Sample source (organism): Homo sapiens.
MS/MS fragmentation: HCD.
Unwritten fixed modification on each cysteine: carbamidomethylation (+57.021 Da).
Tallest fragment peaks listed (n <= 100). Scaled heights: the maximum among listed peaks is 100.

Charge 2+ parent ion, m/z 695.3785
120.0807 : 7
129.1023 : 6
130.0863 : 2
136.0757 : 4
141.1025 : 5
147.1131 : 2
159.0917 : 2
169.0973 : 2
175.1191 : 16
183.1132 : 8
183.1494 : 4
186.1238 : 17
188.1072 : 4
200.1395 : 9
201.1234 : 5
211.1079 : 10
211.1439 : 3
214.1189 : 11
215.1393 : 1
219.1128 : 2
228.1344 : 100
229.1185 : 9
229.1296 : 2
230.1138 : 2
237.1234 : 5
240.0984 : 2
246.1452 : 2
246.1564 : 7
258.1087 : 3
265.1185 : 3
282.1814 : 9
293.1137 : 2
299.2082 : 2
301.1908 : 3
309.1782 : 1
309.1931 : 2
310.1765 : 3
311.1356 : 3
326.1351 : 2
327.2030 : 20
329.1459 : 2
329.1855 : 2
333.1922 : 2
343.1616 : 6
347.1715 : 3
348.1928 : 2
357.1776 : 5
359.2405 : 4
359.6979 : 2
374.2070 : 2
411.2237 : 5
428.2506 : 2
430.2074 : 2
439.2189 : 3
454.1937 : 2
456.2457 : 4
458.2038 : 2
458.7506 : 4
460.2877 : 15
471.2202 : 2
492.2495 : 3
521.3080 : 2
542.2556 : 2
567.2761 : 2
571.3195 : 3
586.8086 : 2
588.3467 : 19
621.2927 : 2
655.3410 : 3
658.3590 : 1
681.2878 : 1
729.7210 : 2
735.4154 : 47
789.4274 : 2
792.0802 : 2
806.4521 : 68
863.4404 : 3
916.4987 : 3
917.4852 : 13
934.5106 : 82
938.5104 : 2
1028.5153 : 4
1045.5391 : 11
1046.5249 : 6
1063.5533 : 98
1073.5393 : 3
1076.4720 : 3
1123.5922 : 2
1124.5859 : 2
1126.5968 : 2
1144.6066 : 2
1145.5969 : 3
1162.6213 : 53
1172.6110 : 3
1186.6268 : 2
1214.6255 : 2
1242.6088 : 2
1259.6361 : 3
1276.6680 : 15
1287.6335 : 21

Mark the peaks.
175.1191 = y1, 246.1564 = y2, 359.2405 = y3, 460.2877 = y4, 588.3467 = y5, 735.4154 = y6, 806.4521 = y7, 934.5106 = y8, 1063.5533 = y9, 1162.6213 = y10, 1276.6680 = y11, 228.1344 = b2, 327.2030 = b3, 456.2457 = b4, 655.3410 = b6, 1144.6066 = b10, 229.1296 = y2-NH3, 571.3195 = y5-NH3, 359.6979 = y6-NH3++, 789.4274 = y7-NH3, 916.4987 = y8-H2O, 917.4852 = y8-NH3, 458.7506 = y8-H2O++, 1045.5391 = y9-H2O, 1046.5249 = y9-NH3, 1145.5969 = y10-NH3, 1259.6361 = y11-NH3, 211.1079 = b2-NH3, 309.1931 = b3-H2O, 310.1765 = b3-NH3, 439.2189 = b4-NH3, 567.2761 = b5-NH3, 1126.5968 = b10-H2O, 200.1395 = a2, 299.2082 = a3, 428.2506 = a4, 186.1238 = int(NV-CO), 201.1234 = int(VE-CO), 214.1189 = int(NV), 215.1393 = int(TI), 219.1128 = int(AF), 229.1185 = int(VE), 230.1138 = int(QT), 240.0984 = int(EQ-H2O), 258.1087 = int(EQ), 311.1356 = int(EQA-H2O), 329.1459 = int(EQA), 343.1616 = int(NVE), 347.1715 = int(QAF), 357.1776 = int(VEQ), 471.2202 = int(NVEQ), 120.0807 = imm F

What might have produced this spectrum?
INVEQAFQTIAR
Confidence: 0.99
Next best: n/a

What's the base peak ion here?
m/z 228.1344 represents b2, namely the first 2 residues (IN), charge 1+.